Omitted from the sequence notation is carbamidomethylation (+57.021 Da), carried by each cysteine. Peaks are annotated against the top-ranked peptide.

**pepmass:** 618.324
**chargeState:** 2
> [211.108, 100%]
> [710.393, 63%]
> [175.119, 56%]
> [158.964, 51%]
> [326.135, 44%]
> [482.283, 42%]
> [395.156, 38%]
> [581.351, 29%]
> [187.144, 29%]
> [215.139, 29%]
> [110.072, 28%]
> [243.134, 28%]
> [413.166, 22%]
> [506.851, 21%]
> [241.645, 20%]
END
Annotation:
175.119 y1+ +R
482.283 y4+ +HAV
581.351 y5+ +V
710.393 y6+ +E
211.108 b2+ +IN[Ammonia-loss]
326.135 b3+ +D
413.166 b4+ +S
395.156 b4-H2O+
215.139 int LE-CO
243.134 int LE
110.072 H immonium
Possible peptides:
1) IN[Ammonia-loss]DSLEVHAVR, more likely than not

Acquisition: Organism(s): Rattus norvegicus. The study defines the protein composition of scent marks deposited by female rats and compares it with voided urine and clitoral gland extracts to identify the tissue origin of scent proteins. Samples come from Brown Norway and Wistar Han laboratory females and from wild-caught females, and were analysed by label-free quantitative proteomics. Sample details: method: nanoLC-MS/MS, data-dependent acquisition, label-free. The peptides come from proteins digested with trypsin.